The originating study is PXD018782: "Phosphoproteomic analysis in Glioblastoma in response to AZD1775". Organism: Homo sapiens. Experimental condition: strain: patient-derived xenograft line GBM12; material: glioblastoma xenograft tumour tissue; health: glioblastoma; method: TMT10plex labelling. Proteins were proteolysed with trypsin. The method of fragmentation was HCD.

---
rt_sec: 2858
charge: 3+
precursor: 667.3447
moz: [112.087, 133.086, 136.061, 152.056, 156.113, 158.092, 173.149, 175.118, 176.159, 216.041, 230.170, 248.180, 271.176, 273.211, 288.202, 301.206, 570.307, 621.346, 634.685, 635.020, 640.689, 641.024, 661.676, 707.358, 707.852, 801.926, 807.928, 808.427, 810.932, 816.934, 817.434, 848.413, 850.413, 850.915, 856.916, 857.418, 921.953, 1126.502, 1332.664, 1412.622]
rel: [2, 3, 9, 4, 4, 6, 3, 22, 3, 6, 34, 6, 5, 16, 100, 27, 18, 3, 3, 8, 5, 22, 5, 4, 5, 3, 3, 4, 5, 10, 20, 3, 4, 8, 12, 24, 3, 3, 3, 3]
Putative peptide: (tmt)-APGDQGEK(tmt)Y(ph)IDLR
Confidence: 0.90
Elemental formula: C79[13C]8H141N20[15N]2O29P; Theoretical neutral mass: 1999.0182 Da; Explained intensity: 60%; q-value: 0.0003; Protein: Cell surface glycoprotein MUC18 (MCAM, P43121); Measured neutral mass: 1999.012 Da; Order not shown by the fragments: P2-D4, Q5-K8, Y9-D11
Annotated peaks: {"112.087": "immonium R-NH3", "158.092": "y1-NH3", "175.118": "y1", "216.041": "immonium Y(ph)", "230.170": "intact tag", "271.176": "y2-NH3", "273.211": "a1", "288.202": "y2", "301.206": "b1", "570.307": "b4", "621.346": "b8++", "634.685": "parent-H3PO4+++", "850.413": "y12++", "856.916": "b11++"}